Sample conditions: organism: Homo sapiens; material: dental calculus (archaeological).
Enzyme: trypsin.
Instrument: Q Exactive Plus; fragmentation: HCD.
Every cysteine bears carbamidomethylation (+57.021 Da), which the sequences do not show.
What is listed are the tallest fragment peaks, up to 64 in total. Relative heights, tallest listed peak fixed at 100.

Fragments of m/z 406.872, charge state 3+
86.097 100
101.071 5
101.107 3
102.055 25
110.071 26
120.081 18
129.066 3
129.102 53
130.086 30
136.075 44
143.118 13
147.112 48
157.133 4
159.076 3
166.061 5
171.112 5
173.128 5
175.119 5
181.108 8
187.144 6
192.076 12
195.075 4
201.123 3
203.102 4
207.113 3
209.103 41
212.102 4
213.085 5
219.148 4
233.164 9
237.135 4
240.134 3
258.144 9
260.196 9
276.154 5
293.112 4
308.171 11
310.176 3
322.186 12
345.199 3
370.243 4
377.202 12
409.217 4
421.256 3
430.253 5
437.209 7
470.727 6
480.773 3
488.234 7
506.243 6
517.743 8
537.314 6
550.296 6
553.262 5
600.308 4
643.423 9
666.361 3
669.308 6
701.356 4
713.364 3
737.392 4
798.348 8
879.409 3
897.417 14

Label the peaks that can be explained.
147.112 y1
276.154 y2
377.202 y3
506.243 y4
669.308 y5
798.348 y6
897.417 y7
517.743 y8²⁺
553.262 y9²⁺
322.186 b3
421.256 b4
550.296 b5
713.364 b6
129.102 y1-H2O
130.086 y1-NH3
258.144 y2-H2O
488.234 y4-H2O
879.409 y7-H2O
157.133 a2
181.108 AH-CO internal
209.103 AH internal
237.135 HV internal
293.112 EY internal
308.171 AHV internal
437.209 AHVE internal
86.097 immonium L/I
101.107 immonium K
102.055 immonium E
110.071 immonium H
136.075 immonium Y

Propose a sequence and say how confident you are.
  IAHVEYETEK (99%)

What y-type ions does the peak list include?
y1, y2, y3, y4, y5, y6, y7, y8 and y9.

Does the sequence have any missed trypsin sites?
None present.

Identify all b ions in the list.
b3, b4, b5 and b6.